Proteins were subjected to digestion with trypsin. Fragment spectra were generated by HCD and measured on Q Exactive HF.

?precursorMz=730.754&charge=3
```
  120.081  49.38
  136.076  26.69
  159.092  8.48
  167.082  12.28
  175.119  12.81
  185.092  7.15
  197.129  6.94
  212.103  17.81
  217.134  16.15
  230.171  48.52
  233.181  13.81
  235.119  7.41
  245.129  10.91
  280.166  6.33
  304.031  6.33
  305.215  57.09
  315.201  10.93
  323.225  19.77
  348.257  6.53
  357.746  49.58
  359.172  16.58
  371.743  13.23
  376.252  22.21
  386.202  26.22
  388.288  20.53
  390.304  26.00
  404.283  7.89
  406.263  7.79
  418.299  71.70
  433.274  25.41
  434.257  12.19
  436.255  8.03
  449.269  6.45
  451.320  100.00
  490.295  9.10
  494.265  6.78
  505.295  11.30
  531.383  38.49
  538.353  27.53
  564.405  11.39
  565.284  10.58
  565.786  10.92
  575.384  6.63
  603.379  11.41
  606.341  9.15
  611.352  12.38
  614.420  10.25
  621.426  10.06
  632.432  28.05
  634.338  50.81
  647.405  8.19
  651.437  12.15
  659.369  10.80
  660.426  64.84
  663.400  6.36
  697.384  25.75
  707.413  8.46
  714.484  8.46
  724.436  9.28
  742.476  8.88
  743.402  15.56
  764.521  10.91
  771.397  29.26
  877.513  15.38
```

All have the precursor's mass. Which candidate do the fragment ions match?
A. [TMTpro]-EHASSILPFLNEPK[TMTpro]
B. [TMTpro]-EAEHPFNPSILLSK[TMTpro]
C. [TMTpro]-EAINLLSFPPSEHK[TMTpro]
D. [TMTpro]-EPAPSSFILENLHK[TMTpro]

Best fit: B
b and y ions matched: 2 for A, 10 for B, 3 for C and 2 for D.

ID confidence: confident
Explained peaks: 120.081 imm(F), 305.215 intact tag, 359.172 PFN internal, 386.202 b4++, 406.263 a1, 434.257 b1, 451.320 y1, 505.295 b2, 538.353 y2, 565.284 b7++, 565.786 b7++ isotope, 606.341 a3, 634.338 b3, 651.437 y3, 743.402 a4, 764.521 y4, 771.397 b4